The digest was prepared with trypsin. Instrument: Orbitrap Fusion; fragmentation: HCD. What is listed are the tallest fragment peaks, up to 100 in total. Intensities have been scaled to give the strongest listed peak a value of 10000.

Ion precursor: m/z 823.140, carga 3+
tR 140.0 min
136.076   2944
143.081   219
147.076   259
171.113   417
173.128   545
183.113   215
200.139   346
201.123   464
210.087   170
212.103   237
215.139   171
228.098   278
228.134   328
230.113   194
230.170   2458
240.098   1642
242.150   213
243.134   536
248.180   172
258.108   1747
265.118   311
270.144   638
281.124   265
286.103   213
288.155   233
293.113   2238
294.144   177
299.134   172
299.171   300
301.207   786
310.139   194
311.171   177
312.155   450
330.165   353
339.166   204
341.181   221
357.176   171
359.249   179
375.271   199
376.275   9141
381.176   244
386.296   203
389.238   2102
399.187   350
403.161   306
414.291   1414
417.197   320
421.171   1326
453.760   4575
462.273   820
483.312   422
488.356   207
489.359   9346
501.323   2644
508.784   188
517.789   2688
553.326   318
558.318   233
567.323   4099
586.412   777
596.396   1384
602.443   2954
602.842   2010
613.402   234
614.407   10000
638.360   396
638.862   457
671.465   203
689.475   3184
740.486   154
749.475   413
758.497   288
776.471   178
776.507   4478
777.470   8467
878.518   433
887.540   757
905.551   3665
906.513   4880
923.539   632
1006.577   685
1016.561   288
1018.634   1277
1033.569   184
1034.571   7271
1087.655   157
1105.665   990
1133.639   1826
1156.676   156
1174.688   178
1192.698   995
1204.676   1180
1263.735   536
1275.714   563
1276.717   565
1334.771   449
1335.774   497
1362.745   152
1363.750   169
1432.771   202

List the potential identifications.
{"(tmt)-AISIYEQVAASSLESSLLK(tmt)": "99%"}

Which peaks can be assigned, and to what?
- y1+ +K(tmt), 376.275
- y2+ +L, 489.359
- y3+ +L, 602.443
- y4+ +S, 689.475
- y5+ +S, 776.507
- y6+ +E, 905.551
- y7+ +L, 1018.634
- y8+ +S, 1105.665
- y9+ +S, 1192.698
- y10+ +A, 1263.735
- y11+ +A, 1334.771
- b1+ +(tmt)-A, 301.207
- b2+ +I, 414.291
- b3+ +S, 501.323
- b4+ +I, 614.407
- b5+ +Y, 777.470
- b6+ +E, 906.513
- b7+ +Q, 1034.571
- b8+ +V, 1133.639
- b9+ +A, 1204.676
- b10+ +A, 1275.714
- b11+ +S, 1362.745
- y1-NH3+, 359.249
- y4-H2O+, 671.465
- y5-H2O+, 758.497
- y6-H2O+, 887.540
- y8-H2O+, 1087.655
- y9-H2O+, 1174.688
- b3-H2O+, 483.312
- b4-H2O+, 596.396
- b7-H2O+, 1016.561
- a2+, 386.296
- a4+, 586.412
- a5+, 749.475
- a6+, 878.518
- a7+, 1006.577
- int AA, 143.081
- int VA, 171.113
- int IS-CO, 173.128
- int IS-H2O, 183.113
- int QV-CO, 200.139
- int IS, 201.123
- int AAS-H2O, 212.103
- int LE-CO, 215.139
- int QV, 228.134
- int AAS, 230.113
- int EQ-H2O, 240.098
- int VAA, 242.150
- int LE, 243.134
- int EQ, 258.108
- int YE-CO, 265.118
- int SSL-H2O, 270.144
- int SSL, 288.155
- int YE, 293.113
- int QVA, 299.171
- int SLE-H2O, 312.155
- int SLE, 330.165
- int EQV-H2O, 339.166
- int EQV, 357.176
- int YEQ-H2O, 403.161
- int SSLE, 417.197
- int YEQ, 421.171
- imm(Y), 136.076
- whole tag, 230.170
- b10+ isotope, 1276.717
- y11+ isotope, 1335.774
- b11+ isotope, 1363.750

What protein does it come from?
Alpha-soluble NSF attachment protein (alphaSnap, Q23983), residues 179 to 197.

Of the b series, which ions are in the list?
b1, b2, b3, b4, b5, b6, b7, b8, b9, b10 and b11.